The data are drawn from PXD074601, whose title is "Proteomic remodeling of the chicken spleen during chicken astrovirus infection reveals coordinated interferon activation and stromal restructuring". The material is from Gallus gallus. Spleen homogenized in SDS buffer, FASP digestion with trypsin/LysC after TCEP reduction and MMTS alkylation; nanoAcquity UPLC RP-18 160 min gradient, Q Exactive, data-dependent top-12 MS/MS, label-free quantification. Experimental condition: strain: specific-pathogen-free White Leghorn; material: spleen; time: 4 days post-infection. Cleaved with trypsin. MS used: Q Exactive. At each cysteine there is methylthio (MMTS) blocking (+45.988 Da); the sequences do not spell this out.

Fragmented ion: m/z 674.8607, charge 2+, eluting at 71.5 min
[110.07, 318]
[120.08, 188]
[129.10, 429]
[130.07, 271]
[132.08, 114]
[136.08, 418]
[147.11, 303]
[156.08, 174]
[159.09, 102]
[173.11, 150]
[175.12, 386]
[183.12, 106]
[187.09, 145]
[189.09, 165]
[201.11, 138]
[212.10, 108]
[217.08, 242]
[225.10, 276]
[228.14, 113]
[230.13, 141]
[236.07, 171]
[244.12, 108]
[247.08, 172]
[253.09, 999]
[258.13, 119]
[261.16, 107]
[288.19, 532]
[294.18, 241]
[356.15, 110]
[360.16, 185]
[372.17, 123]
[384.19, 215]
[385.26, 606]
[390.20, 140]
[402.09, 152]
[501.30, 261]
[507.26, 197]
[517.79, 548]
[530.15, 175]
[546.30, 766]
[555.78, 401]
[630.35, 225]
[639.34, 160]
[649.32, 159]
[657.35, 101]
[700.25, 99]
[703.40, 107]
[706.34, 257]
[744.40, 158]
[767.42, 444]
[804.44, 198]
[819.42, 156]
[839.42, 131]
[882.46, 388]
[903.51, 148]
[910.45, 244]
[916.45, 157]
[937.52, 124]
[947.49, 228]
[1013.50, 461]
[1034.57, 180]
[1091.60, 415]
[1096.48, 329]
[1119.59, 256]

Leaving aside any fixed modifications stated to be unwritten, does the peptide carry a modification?
None.

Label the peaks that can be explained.
y1 (175.12); y6 (630.35); y7 (767.42); y9 (937.52); y10 (1034.57); y10++ (517.79); y11 (1091.60); y11++ (546.30); y12++ (639.34); a2 (230.13); imm H (110.07); imm W (159.09)

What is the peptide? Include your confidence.
* AWGPGLHEGIVGR (99%)
Likely co-fragmented peptide: DHCGALGPEEFK (2+, m/z 674.79): y1 (147.11); b2 (253.09); y2 (294.18); b3 (402.09); b5 (530.15); y5 (649.32); b7 (700.25); y6 (706.34); y7 (819.42); y9 (947.49); y10 (1096.48)